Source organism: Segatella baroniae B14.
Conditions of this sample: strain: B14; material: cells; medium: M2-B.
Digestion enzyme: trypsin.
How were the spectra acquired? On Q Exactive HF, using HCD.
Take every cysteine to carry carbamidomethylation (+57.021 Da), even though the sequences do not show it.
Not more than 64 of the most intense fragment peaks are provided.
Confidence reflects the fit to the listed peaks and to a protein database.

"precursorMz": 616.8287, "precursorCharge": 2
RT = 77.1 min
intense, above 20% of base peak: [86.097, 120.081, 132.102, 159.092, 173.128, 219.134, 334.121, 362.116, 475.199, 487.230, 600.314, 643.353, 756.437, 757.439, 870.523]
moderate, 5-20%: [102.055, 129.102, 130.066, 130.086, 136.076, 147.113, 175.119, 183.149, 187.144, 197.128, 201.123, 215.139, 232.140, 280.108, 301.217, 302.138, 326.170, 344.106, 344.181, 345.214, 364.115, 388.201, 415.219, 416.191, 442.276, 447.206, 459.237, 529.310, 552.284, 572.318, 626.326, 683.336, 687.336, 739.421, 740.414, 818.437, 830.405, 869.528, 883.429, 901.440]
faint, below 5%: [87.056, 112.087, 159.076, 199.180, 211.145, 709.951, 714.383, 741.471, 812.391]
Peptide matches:
- LTEAPGGGFAISL - firm
Chemical formula: C56H89N13O18
Precursor error: -1.6 ppm
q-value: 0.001
Protein: Alpha-glucosidase (susB, D8DXY7)
Residues: 695-707
Precursor neutral mass: 1231.643 Da
Residues the ladder does not order: L1-T2, P5-G8
Annotated peaks: 86.097 imm. L/I, 102.055 imm. E, 120.081 imm. F, 132.102 y1, 187.144 a2, 197.128 b2-H2O, 201.123 y2-H2O, 215.139 b2, 219.134 y2, 326.170 b3-H2O, 344.181 b3, 415.219 b4, 416.191 int(PGGGF), 487.230 int(PGGGFA), 683.336 b8, 812.391 b9-H2O, 818.437 y9, 830.405 b9, 883.429 b10-H2O, 901.440 b10